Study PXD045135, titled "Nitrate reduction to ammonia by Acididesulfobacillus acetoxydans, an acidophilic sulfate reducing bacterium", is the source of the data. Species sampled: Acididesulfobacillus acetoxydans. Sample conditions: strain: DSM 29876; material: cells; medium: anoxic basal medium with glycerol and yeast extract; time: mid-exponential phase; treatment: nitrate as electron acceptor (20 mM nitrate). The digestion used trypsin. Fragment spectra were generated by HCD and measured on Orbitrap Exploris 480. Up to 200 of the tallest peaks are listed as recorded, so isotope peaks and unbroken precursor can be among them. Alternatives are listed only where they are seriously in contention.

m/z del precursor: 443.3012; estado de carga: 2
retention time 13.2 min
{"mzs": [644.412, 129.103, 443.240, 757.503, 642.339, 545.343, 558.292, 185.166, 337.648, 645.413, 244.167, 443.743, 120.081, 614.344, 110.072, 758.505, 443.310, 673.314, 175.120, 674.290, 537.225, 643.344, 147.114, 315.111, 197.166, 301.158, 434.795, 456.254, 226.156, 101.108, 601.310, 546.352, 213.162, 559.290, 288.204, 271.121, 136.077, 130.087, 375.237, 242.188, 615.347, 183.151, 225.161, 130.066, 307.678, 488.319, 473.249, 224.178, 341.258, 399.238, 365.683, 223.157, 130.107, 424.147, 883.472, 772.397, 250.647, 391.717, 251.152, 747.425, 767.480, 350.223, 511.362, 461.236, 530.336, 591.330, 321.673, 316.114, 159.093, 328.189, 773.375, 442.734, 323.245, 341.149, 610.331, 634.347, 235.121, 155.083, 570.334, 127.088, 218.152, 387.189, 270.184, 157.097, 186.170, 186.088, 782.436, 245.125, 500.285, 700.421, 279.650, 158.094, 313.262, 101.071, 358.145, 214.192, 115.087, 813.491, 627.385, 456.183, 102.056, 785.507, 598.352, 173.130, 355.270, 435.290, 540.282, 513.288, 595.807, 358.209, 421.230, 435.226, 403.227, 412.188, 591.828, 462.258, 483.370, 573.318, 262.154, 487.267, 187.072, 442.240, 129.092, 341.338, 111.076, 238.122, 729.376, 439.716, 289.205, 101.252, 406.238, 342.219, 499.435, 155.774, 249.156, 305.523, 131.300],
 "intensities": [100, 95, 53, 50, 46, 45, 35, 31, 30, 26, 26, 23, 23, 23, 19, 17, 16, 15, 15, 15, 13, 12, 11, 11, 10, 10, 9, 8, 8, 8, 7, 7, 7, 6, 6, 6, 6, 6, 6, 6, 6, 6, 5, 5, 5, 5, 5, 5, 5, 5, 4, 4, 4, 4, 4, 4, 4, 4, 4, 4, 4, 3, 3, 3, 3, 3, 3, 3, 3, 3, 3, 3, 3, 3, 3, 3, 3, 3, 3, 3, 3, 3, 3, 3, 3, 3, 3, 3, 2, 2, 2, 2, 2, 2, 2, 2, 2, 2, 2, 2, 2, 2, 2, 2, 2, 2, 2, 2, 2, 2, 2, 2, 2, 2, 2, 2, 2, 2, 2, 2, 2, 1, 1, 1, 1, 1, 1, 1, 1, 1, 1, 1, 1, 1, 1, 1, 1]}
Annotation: 101.108 a1+, 158.094 y1-NH3+, 175.120 y1+, 214.192 a2+, 224.178 b2-H2O+, 225.161 b2-NH3+, 242.188 b2+, 245.125 y2-NH3+, 262.154 y2+, 270.184 int LVG, 313.262 a3+, 323.245 b3-H2O+, 341.258 b3+, 358.209 y3-NH3+, 375.237 y3+, 483.370 a5+, 488.319 y4+, 511.362 b5+, 545.343 y5+, 627.385 y6-NH3+, 644.412 y6+, 645.413 y6+ iso1, 757.503 y7+, 758.505 y7+ iso1
Sequence: KLVGIISR (0.99)
Modifications: none
Molecular formula: C40H76N12O10
Theoretical neutral mass: 884.5807 Da
Bonds covered: 7 of 7
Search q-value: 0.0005
Order taken from the database: none